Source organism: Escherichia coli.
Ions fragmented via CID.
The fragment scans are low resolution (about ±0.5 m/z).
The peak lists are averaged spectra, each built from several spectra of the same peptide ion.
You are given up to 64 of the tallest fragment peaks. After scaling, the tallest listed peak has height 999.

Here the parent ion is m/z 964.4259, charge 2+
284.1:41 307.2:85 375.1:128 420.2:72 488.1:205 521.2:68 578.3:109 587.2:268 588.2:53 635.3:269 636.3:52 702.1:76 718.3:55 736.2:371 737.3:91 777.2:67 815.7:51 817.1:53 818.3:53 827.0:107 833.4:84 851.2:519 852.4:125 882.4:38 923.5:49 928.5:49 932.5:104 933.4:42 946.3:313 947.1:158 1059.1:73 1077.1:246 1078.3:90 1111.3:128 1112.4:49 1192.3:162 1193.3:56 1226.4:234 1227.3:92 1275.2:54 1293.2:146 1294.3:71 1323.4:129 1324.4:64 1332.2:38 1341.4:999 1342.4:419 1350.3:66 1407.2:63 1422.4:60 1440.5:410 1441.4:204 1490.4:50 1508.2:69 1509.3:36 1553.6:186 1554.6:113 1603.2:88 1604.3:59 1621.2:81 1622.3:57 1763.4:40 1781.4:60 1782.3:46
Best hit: DC(cam)VLVDDM(ox)IDTGGTLC(cam)K
Confidence in the match: 0.99
Alternatives: none
Modified residues: carbamidomethylation on C2, oxidation on M8 and carbamidomethylation on C16
Intensity explained: 82%
Cleavages seen: 13 of 16
Interpreted peaks:
* 307.2 = y2
* 375.1 = b3
* 420.2 = y3
* 488.1 = b4
* 521.2 = y4
* 578.3 = y5
* 587.2 = b5
* 588.2 = b5 isotope
* 635.3 = y6
* 636.3 = y6 isotope
* 702.1 = b6
* 718.3 = y7-H2O
* 736.2 = y7
* 737.3 = y7 isotope
* 777.2 = y14^2
* 817.1 = b7
* 827.0 = y15^2
* 833.4 = y8-H2O
* 851.2 = y8
* 946.3 = b8-H2O
* 1077.1 = b9
* 1111.3 = y10
* 1112.4 = y10 isotope
* 1192.3 = b10
* 1193.3 = b10 isotope
* 1226.4 = y11
* 1227.3 = y11 isotope
* 1275.2 = b11-H2O
* 1293.2 = b11
* 1294.3 = b11 isotope
* 1323.4 = y12-H2O
* 1341.4 = y12
* 1342.4 = y12 isotope
* 1350.3 = b12
* 1422.4 = y13-H2O
* 1440.5 = y13
* 1441.4 = y13 isotope
* 1490.4 = b14-H2O
* 1553.6 = y14
* 1554.6 = y14 isotope
* 1763.4 = b16-H2O